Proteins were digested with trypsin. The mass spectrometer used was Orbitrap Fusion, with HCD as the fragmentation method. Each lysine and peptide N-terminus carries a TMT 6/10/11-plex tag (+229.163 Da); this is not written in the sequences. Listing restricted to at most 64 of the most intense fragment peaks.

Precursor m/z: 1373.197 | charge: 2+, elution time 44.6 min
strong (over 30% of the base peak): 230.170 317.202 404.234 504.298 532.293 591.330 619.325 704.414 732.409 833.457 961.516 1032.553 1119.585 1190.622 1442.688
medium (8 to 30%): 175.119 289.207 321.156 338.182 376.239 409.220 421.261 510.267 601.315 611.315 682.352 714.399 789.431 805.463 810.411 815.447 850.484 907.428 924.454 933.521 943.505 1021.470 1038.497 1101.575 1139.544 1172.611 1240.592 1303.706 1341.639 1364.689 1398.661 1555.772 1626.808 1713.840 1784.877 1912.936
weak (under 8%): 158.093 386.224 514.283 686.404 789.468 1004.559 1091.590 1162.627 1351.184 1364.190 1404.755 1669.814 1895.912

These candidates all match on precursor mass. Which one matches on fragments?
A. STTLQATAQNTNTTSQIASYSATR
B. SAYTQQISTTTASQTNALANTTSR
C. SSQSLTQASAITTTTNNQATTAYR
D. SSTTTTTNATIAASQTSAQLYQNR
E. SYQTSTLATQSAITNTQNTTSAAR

C; SSQSLTQASAITTTTNNQATTAYR. Matched b and y ion counts: 3 for A, 4 for B, 30 for C, 3 for D and 2 for E.

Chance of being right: 0.99
Matched peaks:
- 158.093: y1-NH3
- 175.119: y1
- 230.170: tag ion
- 289.207: a1
- 317.202: b1
- 321.156: y2-NH3
- 338.182: y2
- 376.239: a2
- 386.224: b2-H2O
- 404.234: b2
- 409.220: y3
- 504.298: a3
- 510.267: y4
- 514.283: b3-H2O
- 532.293: b3
- 591.330: a4
- 601.315: b4-H2O
- 611.315: y5
- 619.325: b4
- 682.352: y6
- 704.414: a5
- 714.399: b5-H2O
- 732.409: b5
- 805.463: a6
- 810.411: y7
- 815.447: b6-H2O
- 833.457: b6
- 907.428: y8-NH3
- 924.454: y8
- 933.521: a7
- 943.505: b7-H2O
- 961.516: b7
- 1004.559: a8
- 1021.470: y9-NH3
- 1032.553: b8
- 1038.497: y9
- 1091.590: a9
- 1101.575: b9-H2O
- 1119.585: b9
- 1139.544: y10
- 1162.627: a10
- 1172.611: b10-H2O
- 1190.622: b10
- 1240.592: y11
- 1303.706: b11
- 1341.639: y12
- 1364.190: parent-H2O^2
- 1364.689: parent-NH3^2
- 1404.755: b12
- 1442.688: y13
- 1555.772: y14
- 1626.808: y15
- 1713.840: y16
- 1784.877: y17
- 1895.912: y18-NH3
- 1912.936: y18